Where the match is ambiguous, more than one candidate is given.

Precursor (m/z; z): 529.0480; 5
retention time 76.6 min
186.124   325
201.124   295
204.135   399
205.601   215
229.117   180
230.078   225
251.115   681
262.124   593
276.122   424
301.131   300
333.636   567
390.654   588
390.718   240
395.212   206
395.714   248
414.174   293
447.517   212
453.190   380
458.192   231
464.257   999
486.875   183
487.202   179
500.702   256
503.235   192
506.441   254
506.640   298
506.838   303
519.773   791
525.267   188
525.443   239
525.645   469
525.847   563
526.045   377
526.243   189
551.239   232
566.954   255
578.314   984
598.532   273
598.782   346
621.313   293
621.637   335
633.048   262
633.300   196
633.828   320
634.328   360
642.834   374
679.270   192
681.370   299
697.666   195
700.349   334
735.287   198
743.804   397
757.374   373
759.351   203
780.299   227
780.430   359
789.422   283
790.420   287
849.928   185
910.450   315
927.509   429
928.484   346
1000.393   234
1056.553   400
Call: [Acetyl]-AHYHDNYGKNDEVEFVRTGYGK [very high]
Modified residues: acetylation on the N-terminus | Elemental formula: C117H165N33O38 | Error: +1.6 ppm | Bond coverage: 18 of 21 | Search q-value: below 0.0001 | Taxon: Mus musculus | Order not fixed by the main ion series: T18-Y20, G21-K22
What each peak is: 204.135: y2; 525.267: y5; 681.370: y6; 780.430: y7; 390.718: y7++; 927.509: y8; 464.257: y8++; 1056.553: y9; 578.314: y10++; 642.834: y11++; 700.349: y12++; 757.374: y13++; 849.928: y15++; 566.954: y15+++; 621.313: y16+++; 697.666: y18+++; 506.441: y21^5; 251.115: b2; 414.174: b3; 551.239: b4; 276.122: b4++; 333.636: b5++; 780.299: b6; 390.654: b6++; 1000.393: b8; 500.702: b8++; 453.190: b11+++; 743.804: b12++; 186.124: y2-H2O; 519.773: y9-H2O++; 633.828: y11-H2O++; 634.328: y11-NH3++; 735.287: b12-NH3++; 525.443: p-H2O^5; 525.645: p-NH3^5; 201.124: int(EV-CO); 229.117: int(EV); 230.078: int(DN); 301.131: int(HY); 458.192: int(NDEV); 506.640: y21^5 13C; 506.838: y21^5 13C2; 525.847: p-NH3^5 13C; 526.045: p-NH3^5 13C2; 526.243: p-NH3^5 13C3

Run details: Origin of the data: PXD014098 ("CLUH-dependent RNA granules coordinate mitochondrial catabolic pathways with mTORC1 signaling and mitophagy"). This one is from Mus musculus. Experimental condition: material: primary hepatocytes; genotype: liver-specific Cluh knockout. Peptides were produced with trypsin as the protease. Peptides were fragmented with HCD and the spectra were recorded on Q Exactive.